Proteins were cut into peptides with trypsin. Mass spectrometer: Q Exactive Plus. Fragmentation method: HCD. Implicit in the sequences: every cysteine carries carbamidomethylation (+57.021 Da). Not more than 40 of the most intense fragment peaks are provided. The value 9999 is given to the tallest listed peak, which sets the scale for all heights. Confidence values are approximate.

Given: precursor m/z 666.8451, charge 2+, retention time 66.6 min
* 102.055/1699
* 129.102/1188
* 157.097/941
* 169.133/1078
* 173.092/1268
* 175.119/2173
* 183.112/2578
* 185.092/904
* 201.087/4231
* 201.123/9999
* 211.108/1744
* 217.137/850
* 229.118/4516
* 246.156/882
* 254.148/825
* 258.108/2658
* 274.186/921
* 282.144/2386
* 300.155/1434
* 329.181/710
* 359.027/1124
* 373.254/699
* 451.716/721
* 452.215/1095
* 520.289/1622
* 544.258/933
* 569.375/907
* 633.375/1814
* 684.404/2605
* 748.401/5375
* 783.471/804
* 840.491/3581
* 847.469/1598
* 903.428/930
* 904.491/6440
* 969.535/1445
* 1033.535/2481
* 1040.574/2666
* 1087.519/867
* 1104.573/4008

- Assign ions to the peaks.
  102.06 [a1+] | 129.10 [int. GV-CO] | 157.10 [int. GV] | 173.09 [int. AE-CO] | 175.12 [y1+] | 201.09 [int. AE] | 201.12 [a2+] | 211.11 [b2-H2O+] | 229.12 [b2+] | 258.11 [int. AEG] | 274.19 [y2+] | 282.14 [b3-H2O+] | 300.16 [b3+] | 373.25 [y3+] | 520.29 [y4+] | 569.38 [y5-CH4SO+] | 633.38 [y5+] | 684.40 [y6-CH4SO+] | 748.40 [y6+] | 783.47 [y7-CH4SO+] | 840.49 [y8-CH4SO+] | 847.47 [y7+] | 904.49 [y8+] | 969.54 [y9-CH4SO+] | 1033.54 [y9+] | 1040.57 [y10-CH4SO+] | 1104.57 [y10+]

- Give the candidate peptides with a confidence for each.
  EVAEGVDIM(+15.99)VVR
Probability: 99%

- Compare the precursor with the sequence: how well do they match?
  Error +0.1 ppm vs. calculated m/z 666.8450.